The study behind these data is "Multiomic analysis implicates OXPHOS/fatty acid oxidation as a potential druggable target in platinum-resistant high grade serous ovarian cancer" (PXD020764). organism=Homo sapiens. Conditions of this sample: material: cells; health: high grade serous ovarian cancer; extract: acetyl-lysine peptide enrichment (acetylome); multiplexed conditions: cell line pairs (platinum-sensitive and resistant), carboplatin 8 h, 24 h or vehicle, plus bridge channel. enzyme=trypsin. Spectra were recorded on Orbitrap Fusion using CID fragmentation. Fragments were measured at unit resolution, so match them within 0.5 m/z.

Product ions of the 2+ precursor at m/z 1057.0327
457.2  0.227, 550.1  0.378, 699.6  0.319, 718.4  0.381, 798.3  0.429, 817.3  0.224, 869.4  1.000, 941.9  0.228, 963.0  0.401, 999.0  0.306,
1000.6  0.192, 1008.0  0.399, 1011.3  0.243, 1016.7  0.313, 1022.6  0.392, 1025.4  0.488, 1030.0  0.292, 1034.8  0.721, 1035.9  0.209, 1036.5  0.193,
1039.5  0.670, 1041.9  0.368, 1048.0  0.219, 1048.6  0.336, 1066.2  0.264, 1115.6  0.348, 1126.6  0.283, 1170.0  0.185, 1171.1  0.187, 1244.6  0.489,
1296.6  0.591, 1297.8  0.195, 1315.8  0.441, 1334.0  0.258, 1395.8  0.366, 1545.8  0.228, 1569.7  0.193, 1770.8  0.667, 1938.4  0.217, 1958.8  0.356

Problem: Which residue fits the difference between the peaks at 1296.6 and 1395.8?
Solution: The spacing of 99.2 matches valine (V), whose residue mass is 99.1.

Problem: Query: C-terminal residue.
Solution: R, arginine.

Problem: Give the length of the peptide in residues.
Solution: 16 amino acid residues.

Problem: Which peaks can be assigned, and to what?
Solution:
550.1: y4
798.3: y6 +TF
869.4: y7 +A
1126.6: y9 +QE
1296.6: y10 +K[Acetyl]
1395.8: y11 +V
1569.7: y13 +SS
1770.8: y15 +NS
457.2: b2 +[TMT6plex]-IN
718.4: b5 +SSS
817.3: b6 +V
1115.6: b8 +K[Acetyl]Q
1244.6: b9 +E
1315.8: b10 +A
1545.8: b12-H2O
1048.0: parent-H2O^2+
1297.8: y10 isotope

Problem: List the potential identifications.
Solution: [TMT6plex]-INSSSVK[Acetyl]QEATFC[Carbamidomethyl]SQR
Reliability: 99%

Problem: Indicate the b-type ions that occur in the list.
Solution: b2, b5, b6, b8, b9 and b10.